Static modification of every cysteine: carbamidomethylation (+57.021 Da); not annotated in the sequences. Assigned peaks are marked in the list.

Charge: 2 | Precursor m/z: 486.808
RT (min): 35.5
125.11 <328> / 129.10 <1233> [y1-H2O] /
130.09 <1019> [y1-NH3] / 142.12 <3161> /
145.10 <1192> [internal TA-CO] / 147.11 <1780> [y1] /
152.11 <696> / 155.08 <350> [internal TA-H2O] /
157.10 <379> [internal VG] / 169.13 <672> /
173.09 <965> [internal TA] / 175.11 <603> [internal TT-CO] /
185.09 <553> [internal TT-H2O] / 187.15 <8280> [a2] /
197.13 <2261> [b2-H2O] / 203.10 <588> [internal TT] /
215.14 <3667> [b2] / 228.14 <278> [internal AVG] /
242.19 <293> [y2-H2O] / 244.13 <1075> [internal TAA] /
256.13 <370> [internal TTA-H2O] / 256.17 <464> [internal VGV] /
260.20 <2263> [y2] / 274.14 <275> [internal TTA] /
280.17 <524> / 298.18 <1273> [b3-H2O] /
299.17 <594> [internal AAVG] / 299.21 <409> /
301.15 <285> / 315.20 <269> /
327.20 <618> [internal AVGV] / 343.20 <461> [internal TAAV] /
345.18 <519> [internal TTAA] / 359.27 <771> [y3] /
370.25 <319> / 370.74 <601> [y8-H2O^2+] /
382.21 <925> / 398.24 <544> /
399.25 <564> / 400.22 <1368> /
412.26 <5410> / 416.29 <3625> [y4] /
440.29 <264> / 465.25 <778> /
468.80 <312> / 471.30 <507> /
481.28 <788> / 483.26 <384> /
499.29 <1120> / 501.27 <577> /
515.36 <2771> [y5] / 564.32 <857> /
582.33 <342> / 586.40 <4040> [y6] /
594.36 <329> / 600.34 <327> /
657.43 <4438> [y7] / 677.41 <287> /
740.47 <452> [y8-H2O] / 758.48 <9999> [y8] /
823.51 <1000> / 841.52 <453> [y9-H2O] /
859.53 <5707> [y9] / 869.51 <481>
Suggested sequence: ITTAAVGVLK, very strong, 99%
Modifications: none; Intensity explained: 73%; Backbone bonds with an ion: 9 of 9; Protein match: Uncharacterized protein LOC113496134 (LOC113496134, A0A7E5VRY9)

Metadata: Species sampled: Trichoplusia ni. Conditions of this sample: strain: High Five cells; material: purified recombinant human UBR4/KCMF1/CALM1 complex with copurified insect proteins; extract: HisTrap affinity and size-exclusion purification. Proteolysis: trypsin. Spectra were recorded on Orbitrap Exploris 480 using HCD fragmentation.